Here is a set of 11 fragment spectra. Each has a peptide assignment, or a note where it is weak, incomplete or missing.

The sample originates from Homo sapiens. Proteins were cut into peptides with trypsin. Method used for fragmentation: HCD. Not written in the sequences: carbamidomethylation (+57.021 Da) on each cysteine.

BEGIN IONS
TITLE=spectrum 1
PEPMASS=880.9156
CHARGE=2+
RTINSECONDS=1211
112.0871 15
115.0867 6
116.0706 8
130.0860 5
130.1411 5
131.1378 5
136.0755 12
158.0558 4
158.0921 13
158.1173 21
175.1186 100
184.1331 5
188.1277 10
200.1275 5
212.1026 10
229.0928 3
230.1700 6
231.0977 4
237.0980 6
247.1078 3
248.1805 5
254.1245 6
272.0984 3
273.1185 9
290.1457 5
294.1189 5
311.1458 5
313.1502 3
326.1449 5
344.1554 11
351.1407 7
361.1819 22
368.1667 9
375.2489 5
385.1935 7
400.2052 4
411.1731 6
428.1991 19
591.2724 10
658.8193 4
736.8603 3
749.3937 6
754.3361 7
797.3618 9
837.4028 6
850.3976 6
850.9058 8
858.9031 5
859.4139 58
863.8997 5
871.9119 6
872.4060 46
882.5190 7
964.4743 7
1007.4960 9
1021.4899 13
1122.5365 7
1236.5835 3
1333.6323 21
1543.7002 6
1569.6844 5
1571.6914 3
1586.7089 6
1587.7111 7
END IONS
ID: [+43.0058]-GGNRPNTGPLYTEADR
Estimated probability: 0.99
Alternatives: none
Bond coverage: 12 of 15
What each peak is:
ion	m/z
immonium R-NH3	112.0871
immonium Y	136.0755
b2	158.0558
y1-NH3	158.0921
y1	175.1186
int PN	212.1026
int TE	231.0977
b3	272.0984
y2-NH3	273.1185
y2	290.1457
int PNT	313.1502
y3-NH3	344.1554
y3	361.1819
a4	400.2052
b4-NH3	411.1731
b4	428.1991
y5	591.2724
y13-NH3^2	736.8603
y6	754.3361
b8	797.3618
y7-NH3	850.3976
p-H2O^2	871.9119
p-NH3^2	872.4060
y8	964.4743
b10	1007.4960
y9	1021.4899
y10	1122.5365
y11	1236.5835
y12	1333.6323
b15-NH3	1569.6844
b15	1586.7089
b15 M+1	1587.7111

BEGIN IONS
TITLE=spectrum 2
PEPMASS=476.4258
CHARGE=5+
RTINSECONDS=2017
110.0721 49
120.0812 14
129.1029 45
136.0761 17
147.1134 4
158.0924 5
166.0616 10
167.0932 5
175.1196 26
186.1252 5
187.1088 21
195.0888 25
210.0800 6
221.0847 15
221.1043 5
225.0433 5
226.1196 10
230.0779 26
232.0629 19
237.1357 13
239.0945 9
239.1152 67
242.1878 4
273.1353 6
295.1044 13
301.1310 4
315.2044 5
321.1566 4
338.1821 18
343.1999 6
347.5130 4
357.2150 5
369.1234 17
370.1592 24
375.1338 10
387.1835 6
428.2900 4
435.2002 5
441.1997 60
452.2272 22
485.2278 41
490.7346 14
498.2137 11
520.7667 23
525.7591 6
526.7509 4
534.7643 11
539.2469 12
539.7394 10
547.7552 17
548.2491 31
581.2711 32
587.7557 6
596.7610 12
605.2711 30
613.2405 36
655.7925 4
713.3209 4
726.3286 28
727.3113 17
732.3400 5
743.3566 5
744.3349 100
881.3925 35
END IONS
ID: THMQDLKDVTNN[+0.9840]VHYENYR
Estimated probability: 0.50
Alternatives: THMQDLKDVTN[+0.9840]NVHYENYR - 0.50
The doubt is over which residue is modified.
What each peak is, taking the likeliest candidate:
ion	m/z
immonium H	110.0721
immonium Y	136.0761
y1-NH3	158.0924
y1	175.1196
b2-H2O	221.1043
int NN[+0.9840]	230.0779
int VH	237.1357
b2	239.1152
int LK	242.1878
int HY-CO	273.1353
int HY	301.1310
y2-NH3	321.1566
y2	338.1821
int KDV	343.1999
int DLK	357.2150
b3	370.1592
int MQD	375.1338
y3-NH3	435.2002
y6^2	441.1997
y3	452.2272
b8^2	485.2278
y7^2	490.7346
b4	498.2137
b9-H2O^2	525.7591
b9^2	534.7643
y8-H2O^2	539.2469
y8-NH3^2	539.7394
y8^2	548.2491
y4	581.2711
y9-NH3^2	596.7610
y9^2	605.2711
b5	613.2405
y10^2	655.7925
b6	726.3286
y5-NH3	727.3113
y5	744.3349
y6	881.3925

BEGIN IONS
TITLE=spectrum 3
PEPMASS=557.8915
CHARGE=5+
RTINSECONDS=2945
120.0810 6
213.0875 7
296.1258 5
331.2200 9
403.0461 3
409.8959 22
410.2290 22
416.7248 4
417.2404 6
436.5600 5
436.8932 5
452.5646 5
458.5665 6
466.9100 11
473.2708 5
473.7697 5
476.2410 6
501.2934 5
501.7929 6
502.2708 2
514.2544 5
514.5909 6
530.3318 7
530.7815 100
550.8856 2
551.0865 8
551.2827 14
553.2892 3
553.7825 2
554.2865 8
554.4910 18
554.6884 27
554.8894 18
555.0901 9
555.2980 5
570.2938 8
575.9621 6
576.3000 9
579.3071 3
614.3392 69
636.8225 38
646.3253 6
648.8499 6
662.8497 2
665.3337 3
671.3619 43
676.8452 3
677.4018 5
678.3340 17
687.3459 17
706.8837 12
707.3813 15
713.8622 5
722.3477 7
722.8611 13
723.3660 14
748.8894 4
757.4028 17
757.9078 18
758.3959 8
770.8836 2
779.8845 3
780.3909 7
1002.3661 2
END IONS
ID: RFRGDVTLDPDTANPELILSEDRR
Estimated probability: 0.90
Alternatives: none
Bond coverage: 10 of 23
What each peak is:
ion	m/z
immonium F	120.0810
int DP	213.0875
y2	331.2200
y10^3	409.8959
y10^3 M+1	410.2290
b7^2	416.7248
b12^3	458.5665
b8^2	473.2708
b8^2 M+1	473.7697
y8^2	501.2934
y8^2 M+1	501.7929
b9^2	530.7815
p-H2O^5	554.2865
p-NH3^5	554.4910
p-NH3^5 M+1	554.6884
p-NH3^5 M+2	554.8894
p-NH3^5 M+3	555.0901
y15^3	575.9621
y15^3 M+1	576.3000
b10^2	579.3071
y10^2	614.3392
b11^2	636.8225
y11-NH3^2	662.8497
y11^2	671.3619
b12-H2O^2	678.3340
b12^2	687.3459
y12^2	706.8837
y12^2 M+1	707.3813
b13-H2O^2	713.8622
b13^2	722.8611
b13^2 M+1	723.3660
y13-NH3^2	748.8894
y13^2	757.4028
y13^2 M+1	757.9078
b14-H2O^2	770.8836
b14^2	779.8845

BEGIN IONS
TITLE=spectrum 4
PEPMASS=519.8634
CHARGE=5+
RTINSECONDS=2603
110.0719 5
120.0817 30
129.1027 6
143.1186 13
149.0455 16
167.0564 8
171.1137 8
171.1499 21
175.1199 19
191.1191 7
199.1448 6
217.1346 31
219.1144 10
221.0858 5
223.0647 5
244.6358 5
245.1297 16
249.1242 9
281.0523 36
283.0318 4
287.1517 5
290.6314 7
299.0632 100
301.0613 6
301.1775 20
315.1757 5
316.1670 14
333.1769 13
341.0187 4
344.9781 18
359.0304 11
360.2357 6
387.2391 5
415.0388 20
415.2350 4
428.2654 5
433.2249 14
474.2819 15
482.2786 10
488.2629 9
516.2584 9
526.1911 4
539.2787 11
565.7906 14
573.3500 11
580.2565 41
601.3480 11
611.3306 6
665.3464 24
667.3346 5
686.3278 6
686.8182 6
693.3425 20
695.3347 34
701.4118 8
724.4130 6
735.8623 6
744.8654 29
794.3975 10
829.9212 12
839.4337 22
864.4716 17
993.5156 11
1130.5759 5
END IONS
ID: FREM[+15.9949]IPFAVVGSDHEYQVNGKR
Estimated probability: 0.99
Alternatives: none
Bond coverage: 15 of 21
What each peak is:
ion	m/z
immonium H	110.0719
immonium F	120.0817
int AV-CO	143.1186
int AV	171.1137
int VV-CO	171.1499
y1	175.1199
int FA-CO	191.1191
int VV	199.1448
int PF-CO	217.1346
int FA	219.1144
int PF	245.1297
b2-NH3	287.1517
b4^2	290.6314
int PFA	316.1670
y3	360.2357
int PFAV	415.2350
b3	433.2249
y4	474.2819
y8-H2O^2	488.2629
p-H2O^5	516.2584
y9^2	565.7906
y5	573.3500
b4	580.2565
a5	665.3464
b12-NH3^2	667.3346
y12-H2O^2	686.3278
y12-NH3^2	686.8182
b5	693.3425
y12^2	695.3347
y6	701.4118
y13-H2O^2	735.8623
y13^2	744.8654
y14^2	794.3975
y15^2	829.9212
y7	864.4716
y8	993.5156
y9	1130.5759

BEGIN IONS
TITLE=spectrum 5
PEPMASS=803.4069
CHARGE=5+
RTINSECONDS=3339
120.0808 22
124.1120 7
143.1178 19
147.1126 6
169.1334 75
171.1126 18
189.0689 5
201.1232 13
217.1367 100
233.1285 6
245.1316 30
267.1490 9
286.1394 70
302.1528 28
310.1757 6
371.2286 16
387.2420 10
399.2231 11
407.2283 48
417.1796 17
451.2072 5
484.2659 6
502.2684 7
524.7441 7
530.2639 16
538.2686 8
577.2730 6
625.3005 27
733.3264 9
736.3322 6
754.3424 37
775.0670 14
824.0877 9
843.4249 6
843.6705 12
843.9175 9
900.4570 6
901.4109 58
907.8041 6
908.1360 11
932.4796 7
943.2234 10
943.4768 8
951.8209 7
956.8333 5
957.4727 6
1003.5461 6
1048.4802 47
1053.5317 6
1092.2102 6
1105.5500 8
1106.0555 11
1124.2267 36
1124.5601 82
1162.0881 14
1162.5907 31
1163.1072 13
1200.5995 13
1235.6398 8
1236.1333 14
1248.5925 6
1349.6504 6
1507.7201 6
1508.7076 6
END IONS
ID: IMGLDLPDGGHLTHGFMTDKKKISATSIFFESMPYK
Estimated probability: 0.90
Alternatives: none
Bond coverage: 16 of 35
What each peak is:
ion	m/z
immonium F	120.0808
int GL-CO	143.1178
y1	147.1126
int GL	171.1126
int MG	189.0689
int IS	201.1232
a2	217.1367
b2	245.1316
int GLD	286.1394
b3	302.1528
y2	310.1757
int GLDL	399.2231
y3	407.2283
int MGLD	417.1796
y7^2	451.2072
a5	502.2684
y8^2	524.7441
b5	530.2639
y4	538.2686
int PDGGHL	577.2730
y5	625.3005
y6-H2O	736.3322
y6	754.3424
y7	901.4109
y8	1048.4802
y28^3	1053.5317
y30^3	1124.2267
y30^3 M+1	1124.5601
y10	1248.5925
y11	1349.6504
y13	1507.7201

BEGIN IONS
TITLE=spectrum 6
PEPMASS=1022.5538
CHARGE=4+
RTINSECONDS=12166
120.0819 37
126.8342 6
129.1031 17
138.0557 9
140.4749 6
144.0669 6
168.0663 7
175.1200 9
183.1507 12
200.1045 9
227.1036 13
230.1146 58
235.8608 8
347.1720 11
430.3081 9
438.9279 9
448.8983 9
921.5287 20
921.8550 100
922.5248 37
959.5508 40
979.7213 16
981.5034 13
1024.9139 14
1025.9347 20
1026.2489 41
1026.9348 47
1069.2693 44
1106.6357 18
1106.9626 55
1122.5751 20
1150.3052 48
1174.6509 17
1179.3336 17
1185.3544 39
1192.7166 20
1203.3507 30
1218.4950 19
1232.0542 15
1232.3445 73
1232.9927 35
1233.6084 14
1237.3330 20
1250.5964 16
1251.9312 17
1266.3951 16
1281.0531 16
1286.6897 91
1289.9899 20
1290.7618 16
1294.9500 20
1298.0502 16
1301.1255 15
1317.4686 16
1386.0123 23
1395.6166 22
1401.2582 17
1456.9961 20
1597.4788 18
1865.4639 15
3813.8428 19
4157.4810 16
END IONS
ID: TQYSSAMLESLLPGIRDLSLPPVDRLGLQNDLFSLAR selected as M+1
Estimated probability: 0.60
Alternatives: other - 0.40
What each peak is:
ion	m/z
immonium F	120.0819
y1	175.1200
b2	230.1146
y25^3	921.5287
y25^3 M+1	921.8550
y28^3	1025.9347
y30^3	1106.6357
y30^3 M+1	1106.9626
y31^3	1150.3052

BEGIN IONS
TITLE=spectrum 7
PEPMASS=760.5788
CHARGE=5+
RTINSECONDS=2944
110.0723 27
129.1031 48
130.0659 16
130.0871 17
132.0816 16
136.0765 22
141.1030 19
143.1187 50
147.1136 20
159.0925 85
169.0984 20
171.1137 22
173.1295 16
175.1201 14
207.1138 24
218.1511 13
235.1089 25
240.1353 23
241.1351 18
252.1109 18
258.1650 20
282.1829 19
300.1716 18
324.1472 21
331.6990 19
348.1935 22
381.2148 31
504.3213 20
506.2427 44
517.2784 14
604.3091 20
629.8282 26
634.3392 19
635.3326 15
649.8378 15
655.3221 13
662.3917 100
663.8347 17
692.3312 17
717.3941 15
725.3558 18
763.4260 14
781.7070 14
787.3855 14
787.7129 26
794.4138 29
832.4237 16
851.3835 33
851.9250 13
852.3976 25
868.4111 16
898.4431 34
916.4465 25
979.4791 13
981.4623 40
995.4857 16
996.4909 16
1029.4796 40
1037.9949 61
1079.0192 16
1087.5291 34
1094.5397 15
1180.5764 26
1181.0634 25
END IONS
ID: GIWHNNEKSFLIWVNEEDHTRVISMEKGGNMK
Estimated probability: 0.90
Alternatives: none
Bond coverage: 15 of 31
What each peak is:
ion	m/z
immonium H	110.0723
y1-H2O	129.1031
y1-NH3	130.0871
a2	143.1187
y1	147.1136
immonium W	159.0925
b2	171.1137
int SF-CO	207.1138
int SF	235.1089
int HN	252.1109
int IW	300.1716
int WH	324.1472
int SFL	348.1935
y5	506.2427
y6	634.3392
b11-NH3^2	655.3221
b11^2	663.8347
y18^3	692.3312
y19^3	725.3558
y20^3	787.3855
y20^3 M+1	787.7129
y14^2	794.4138
b7	851.3835
y15^2	851.9250
y16^2	916.4465
b8	979.4791
y9	981.4623
y18-NH3^2	1029.4796
y18^2	1037.9949
y19-NH3^2	1079.0192
y19^2	1087.5291
y10	1094.5397
y20^2	1180.5764

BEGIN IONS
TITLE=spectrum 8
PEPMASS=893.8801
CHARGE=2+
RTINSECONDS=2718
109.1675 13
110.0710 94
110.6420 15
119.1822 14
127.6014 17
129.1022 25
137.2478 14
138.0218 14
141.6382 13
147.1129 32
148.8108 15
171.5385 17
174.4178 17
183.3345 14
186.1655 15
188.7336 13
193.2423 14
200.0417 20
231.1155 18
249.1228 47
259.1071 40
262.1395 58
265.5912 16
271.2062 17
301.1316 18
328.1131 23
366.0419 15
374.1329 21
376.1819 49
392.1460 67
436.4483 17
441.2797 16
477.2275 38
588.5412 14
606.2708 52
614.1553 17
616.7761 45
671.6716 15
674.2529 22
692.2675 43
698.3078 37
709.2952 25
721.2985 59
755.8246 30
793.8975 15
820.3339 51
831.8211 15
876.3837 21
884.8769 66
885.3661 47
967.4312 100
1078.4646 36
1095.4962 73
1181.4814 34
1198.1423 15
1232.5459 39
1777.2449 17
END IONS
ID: [+42.0106]-SFDYHQFVDETNDK
Estimated probability: 0.99
Alternatives: none
Bond coverage: 11 of 13
What each peak is:
ion	m/z
immonium H	110.0710
y1-H2O	129.1022
y1	147.1129
a2	249.1228
b2-H2O	259.1071
y2	262.1395
int YH	301.1316
b3-H2O	374.1329
y3	376.1819
b3	392.1460
y4	477.2275
y5	606.2708
y10^2	616.7761
b5-H2O	674.2529
b5	692.2675
y11^2	698.3078
y6	721.2985
y12^2	755.8246
b6	820.3339
p-H2O^2	884.8769
p-NH3^2	885.3661
y8	967.4312
y9-NH3	1078.4646
y9	1095.4962
b9	1181.4814
y10	1232.5459

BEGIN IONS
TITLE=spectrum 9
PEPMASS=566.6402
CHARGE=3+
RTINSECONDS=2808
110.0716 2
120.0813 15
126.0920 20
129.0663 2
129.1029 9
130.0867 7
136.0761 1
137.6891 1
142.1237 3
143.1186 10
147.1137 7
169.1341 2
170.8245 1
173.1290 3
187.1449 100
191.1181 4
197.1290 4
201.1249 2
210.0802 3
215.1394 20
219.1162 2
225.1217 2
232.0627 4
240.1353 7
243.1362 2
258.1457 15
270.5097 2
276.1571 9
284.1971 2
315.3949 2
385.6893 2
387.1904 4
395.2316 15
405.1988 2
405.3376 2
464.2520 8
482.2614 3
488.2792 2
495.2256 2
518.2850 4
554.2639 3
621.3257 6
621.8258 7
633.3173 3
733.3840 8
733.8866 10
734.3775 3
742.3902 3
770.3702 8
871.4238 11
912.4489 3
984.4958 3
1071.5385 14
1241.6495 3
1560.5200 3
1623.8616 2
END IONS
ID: TIEIK[+42.0106]SITHDIEEK
Estimated probability: 0.99
Alternatives: none
Bond coverage: 11 of 13
What each peak is:
ion	m/z
immonium H	110.0716
immonium K(ac)-NH3	126.0920
y1-H2O	129.1029
y1-NH3	130.0867
immonium K(ac)	143.1186
y1	147.1137
int SI-CO	173.1290
a2	187.1449
b2-H2O	197.1290
int SI	201.1249
b2	215.1394
int IE	243.1362
y2-H2O	258.1457
y2	276.1571
int IK[+42.0106]	284.1971
y6^2	385.6893
y3-H2O	387.1904
y3	405.1988
int HDIE	495.2256
y4	518.2850
y10^2	621.3257
y10^2 M+1	621.8258
y5	633.3173
y12-H2O^2	733.3840
y12-NH3^2	733.8866
y12^2	742.3902
y6	770.3702
y7	871.4238
y8	984.4958
y9	1071.5385
y10	1241.6495

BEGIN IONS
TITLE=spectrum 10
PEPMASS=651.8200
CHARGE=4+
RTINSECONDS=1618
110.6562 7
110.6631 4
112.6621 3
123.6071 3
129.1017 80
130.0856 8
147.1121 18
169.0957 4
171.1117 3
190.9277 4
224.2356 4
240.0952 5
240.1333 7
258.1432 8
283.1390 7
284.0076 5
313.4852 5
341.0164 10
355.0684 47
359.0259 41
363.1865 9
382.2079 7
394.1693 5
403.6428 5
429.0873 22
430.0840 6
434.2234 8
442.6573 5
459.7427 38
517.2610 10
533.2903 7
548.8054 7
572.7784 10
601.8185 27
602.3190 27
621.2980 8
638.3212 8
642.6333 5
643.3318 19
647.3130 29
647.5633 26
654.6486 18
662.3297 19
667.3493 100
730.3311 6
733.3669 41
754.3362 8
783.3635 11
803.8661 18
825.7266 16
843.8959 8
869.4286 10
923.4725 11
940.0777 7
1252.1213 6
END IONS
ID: KKEQEPEKVDTEEDGKAEVASEK selected as M+1
Estimated probability: 0.90
Alternatives: none
Bond coverage: 14 of 22
What each peak is:
ion	m/z
b2^2	129.1017
y1-NH3	130.0856
y1	147.1121
int VA	171.1117
y2-H2O	258.1432
y3	363.1865
y4	434.2234
y9^2	459.7427
y10^2	517.2610
y5	533.2903
b9^2	548.8054
y11-H2O^2	572.7784
b5	643.3318
p-NH3^4	647.3130
p-NH3^4 M+1	647.5633
y6	662.3297
y7	733.3669
y14^2	754.3362
y15^2	803.8661
y22^3	825.7266
b7	869.4286

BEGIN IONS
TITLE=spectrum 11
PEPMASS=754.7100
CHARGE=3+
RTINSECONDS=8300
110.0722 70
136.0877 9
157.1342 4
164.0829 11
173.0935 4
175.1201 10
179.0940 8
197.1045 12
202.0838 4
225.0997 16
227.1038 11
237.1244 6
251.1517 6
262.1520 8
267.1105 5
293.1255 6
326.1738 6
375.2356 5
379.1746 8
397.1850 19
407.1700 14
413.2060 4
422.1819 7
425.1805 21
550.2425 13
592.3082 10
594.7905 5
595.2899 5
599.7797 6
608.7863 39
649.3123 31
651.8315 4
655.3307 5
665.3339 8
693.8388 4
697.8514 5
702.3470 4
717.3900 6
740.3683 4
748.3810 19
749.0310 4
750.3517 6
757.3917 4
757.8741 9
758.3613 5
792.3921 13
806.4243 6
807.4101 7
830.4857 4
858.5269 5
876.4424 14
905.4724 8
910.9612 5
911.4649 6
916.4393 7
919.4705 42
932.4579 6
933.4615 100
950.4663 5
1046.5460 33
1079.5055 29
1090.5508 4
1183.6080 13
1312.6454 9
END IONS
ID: unknown